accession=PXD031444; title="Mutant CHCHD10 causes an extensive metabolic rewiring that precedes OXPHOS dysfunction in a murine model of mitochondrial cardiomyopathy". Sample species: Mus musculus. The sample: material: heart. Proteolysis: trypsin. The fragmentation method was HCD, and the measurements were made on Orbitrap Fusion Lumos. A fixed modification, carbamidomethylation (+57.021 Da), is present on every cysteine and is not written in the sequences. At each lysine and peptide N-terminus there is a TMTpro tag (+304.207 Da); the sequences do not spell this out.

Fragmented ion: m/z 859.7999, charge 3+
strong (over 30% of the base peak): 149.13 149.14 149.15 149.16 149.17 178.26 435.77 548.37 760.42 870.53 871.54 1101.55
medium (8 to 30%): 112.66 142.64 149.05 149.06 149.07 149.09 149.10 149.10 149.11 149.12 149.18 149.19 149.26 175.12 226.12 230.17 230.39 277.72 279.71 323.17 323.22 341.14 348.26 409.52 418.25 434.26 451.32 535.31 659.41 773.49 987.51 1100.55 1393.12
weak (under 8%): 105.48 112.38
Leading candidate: ETPQPEGGPPSPAGTPPQPK
Match confidence: 0.90
Modified residues: only the fixed ones
Formula: C102[13C]14H183N25[15N]4O36
Explained intensity: 38%
From protein: Junctophilin-2 (Jph2, Q9ET78)
Residues: 469-488
Species: Mus musculus
Stretches of unproven order: P3-Q4, P5-G8, P9-T15, P17-Q18
Interpreted peaks:
y1	451.32
y2	548.37
y4	773.49
y5	870.53
y5 2+	435.77
b1	434.26
b2	535.31
b4	760.42
b8	1100.55
y3-NH3	659.41
int. PAG	226.12
int. PQP	323.17
int. PEGG	341.14
y5 M+1	871.54